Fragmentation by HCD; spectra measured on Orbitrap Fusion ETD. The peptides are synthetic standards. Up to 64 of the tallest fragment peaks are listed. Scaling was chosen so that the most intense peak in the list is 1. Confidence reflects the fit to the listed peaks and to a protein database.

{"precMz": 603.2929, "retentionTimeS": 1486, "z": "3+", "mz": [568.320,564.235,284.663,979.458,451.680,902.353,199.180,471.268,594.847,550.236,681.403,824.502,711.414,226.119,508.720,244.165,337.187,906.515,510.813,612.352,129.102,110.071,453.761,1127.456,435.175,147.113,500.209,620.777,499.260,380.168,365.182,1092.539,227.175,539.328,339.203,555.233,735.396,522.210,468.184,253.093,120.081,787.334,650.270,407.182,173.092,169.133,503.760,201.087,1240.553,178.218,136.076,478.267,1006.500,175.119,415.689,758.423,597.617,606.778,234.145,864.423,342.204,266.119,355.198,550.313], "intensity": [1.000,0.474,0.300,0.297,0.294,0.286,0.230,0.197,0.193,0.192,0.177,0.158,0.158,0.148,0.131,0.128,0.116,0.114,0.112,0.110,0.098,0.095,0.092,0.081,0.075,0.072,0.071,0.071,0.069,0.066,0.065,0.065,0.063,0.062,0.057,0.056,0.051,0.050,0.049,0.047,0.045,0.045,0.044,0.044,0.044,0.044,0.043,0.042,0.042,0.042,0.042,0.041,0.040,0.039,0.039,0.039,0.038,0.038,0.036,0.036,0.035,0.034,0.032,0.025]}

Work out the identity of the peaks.
ion	m/z
y_5	568.320
b_9(2+)	564.235
y_5(2+)	284.663
b_7(2+)	451.680
b_7	902.353
y_4	471.268
y_6	681.403
PQ internal	226.119
y_8	906.515
imm(H)	110.071
y_8(2+)	453.761
b_9	1127.456
b_3	435.175
b_8(2+)	500.209
b_10(2+)	620.777
PQL internal	339.203
b_9-H2O(2+)	555.233
b_4	522.210
SQHD internal	468.184
b_4-NH3(2+)	253.093
b_6	787.334
b_5	650.270
a_3	407.182
b_10	1240.553
y_1	175.119
precursor-NH3(3+)	597.617

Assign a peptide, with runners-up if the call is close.
[-17.0265]-QWHSQHDPQLPPAQR, near certain, 99%

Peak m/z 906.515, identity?
Assignment for m/z 906.515: y_8, i.e. the last 8 residues (PQLPPAQR), charge 1+.

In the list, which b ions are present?
b3, b4, b5, b6, b7, b8, b9 and b10.